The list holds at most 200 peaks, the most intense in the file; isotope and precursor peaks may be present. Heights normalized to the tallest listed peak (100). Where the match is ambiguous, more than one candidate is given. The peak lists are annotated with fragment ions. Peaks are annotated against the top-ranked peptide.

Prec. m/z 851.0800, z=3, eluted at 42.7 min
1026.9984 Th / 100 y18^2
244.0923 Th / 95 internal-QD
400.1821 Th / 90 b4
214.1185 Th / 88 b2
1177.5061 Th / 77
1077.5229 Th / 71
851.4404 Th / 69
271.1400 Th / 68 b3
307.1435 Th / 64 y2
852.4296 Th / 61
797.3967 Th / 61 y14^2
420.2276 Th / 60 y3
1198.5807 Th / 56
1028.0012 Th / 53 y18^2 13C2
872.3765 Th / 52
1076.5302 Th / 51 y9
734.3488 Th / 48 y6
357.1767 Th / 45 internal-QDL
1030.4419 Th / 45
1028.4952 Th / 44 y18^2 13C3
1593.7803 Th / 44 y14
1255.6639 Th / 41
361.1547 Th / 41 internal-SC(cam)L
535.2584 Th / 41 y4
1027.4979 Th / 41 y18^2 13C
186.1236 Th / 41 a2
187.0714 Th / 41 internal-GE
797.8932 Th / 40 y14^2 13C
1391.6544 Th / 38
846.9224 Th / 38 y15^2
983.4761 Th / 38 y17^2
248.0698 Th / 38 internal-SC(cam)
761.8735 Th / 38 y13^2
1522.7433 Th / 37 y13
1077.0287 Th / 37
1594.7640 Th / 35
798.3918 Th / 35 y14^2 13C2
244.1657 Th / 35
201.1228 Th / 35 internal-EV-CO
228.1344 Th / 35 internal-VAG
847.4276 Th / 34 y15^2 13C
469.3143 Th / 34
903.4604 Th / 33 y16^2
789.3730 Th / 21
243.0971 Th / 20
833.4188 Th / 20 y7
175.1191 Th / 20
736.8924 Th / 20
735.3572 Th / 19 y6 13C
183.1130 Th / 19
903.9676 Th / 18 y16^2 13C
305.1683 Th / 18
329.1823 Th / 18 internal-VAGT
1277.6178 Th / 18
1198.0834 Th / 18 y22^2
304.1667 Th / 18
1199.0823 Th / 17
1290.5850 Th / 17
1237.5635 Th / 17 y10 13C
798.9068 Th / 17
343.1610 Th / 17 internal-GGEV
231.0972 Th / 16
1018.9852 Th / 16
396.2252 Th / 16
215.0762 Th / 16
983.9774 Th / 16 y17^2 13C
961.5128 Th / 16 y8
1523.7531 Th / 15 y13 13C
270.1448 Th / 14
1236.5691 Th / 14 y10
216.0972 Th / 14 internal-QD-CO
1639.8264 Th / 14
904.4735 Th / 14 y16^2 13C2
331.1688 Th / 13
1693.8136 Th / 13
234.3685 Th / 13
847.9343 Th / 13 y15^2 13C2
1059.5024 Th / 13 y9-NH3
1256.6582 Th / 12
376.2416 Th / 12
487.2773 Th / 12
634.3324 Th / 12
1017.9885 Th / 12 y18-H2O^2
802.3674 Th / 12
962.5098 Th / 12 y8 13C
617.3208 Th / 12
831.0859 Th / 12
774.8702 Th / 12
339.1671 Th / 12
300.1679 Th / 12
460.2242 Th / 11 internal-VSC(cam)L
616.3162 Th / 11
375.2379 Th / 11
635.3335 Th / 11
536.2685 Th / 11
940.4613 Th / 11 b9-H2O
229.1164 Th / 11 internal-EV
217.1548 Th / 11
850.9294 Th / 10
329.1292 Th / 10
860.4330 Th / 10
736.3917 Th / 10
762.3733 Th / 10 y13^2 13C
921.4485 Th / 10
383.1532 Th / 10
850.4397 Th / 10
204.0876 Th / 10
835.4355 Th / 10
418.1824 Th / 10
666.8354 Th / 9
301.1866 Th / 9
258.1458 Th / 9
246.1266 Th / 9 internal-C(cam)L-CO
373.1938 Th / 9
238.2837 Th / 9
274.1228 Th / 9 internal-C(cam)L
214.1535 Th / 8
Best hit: (carb)-LGGEVSC(cam)LVAGTKC(cam)DKVAQDLC(cam)K
Reliability: 0.99
Mods: carbamylation on the N-terminus, carbamidomethylation on C7, carbamidomethylation on C14 and carbamidomethylation on C22
Monoisotopic mass: 2550.2240 Da
Intensity explained: 58%
Protein match: Electron transfer flavoprotein subunit alpha, mitochondrial (ETFA, P13804)
Organism: Homo sapiens
Neutral mass: 2550.218 Da
Residues whose order the peaks leave open: G11-K13, A18-Q19, C22-K23

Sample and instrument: Sample origin: Homo sapiens. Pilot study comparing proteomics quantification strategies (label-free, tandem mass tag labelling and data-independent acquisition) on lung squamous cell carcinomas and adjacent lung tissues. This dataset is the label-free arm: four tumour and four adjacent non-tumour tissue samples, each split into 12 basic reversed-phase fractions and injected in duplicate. Experimental condition: material: lung tissue; clinical group: lung squamous cell carcinoma tumor; method: label-free LC-MS/MS, Q Exactive, basic reversed-phase fractionation; fraction: bRPLC fraction 11. Protein digestion was performed with trypsin. The spectra were recorded with HCD fragmentation.